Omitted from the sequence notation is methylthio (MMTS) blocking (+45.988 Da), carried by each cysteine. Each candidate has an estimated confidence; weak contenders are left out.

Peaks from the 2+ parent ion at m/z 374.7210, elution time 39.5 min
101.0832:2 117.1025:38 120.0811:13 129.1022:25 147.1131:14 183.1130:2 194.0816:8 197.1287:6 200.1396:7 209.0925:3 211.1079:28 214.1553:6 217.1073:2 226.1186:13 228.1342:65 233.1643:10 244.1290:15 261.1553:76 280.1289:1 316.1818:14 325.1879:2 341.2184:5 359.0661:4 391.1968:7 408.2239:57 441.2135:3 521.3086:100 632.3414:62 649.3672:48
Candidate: VGAIFGKG, 0.98
Formula: C35H57N9O9 | Calculated monoisotopic mass: 747.4279 Da | Precursor mass error: -0.6 ppm | Cleavages seen: 4 of 7 | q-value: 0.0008 | Precursor neutral mass: 747.427 Da | Termini: one end was not made by the enzyme | Order taken from the database: G2-A3, G6-G8
Explained peaks:
101.0832:2(?) 117.1025:38(?) 120.0811:13(Imm-F) 129.1022:25(a2) 147.1131:14(?) 183.1130:2(?) 194.0816:8(?) 197.1287:6(?) 200.1396:7(a3) 209.0925:3(?) 211.1079:28(?) 214.1553:6(?) 217.1073:2(?) 226.1186:13(?) 228.1342:65(b3) 233.1643:10(?) 244.1290:15(y3-NH3) 261.1553:76(y3) 280.1289:1(?) 316.1818:14(?) 325.1879:2(y7²⁺) 341.2184:5(b4) 359.0661:4(?) 391.1968:7(y4-NH3) 408.2239:57(y4) 441.2135:3(?) 521.3086:100(y5) 632.3414:62(y7-NH3) 649.3672:48(y7)

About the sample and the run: The sample was sourced from Paramecium triaurelia. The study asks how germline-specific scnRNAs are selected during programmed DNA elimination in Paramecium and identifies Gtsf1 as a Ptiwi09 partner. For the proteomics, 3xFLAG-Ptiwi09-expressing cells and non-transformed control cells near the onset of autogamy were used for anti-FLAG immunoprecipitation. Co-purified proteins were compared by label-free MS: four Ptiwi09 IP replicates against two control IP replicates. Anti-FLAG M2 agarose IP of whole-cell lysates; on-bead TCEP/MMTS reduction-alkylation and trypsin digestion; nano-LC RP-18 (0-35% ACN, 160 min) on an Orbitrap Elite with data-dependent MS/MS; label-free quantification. Sample conditions: strain: 51; material: whole cells; time: about 1.5 h before onset of autogamy; extract: anti-FLAG immunoprecipitation. The sample was digested using trypsin. Instrument | LTQ Orbitrap Elite.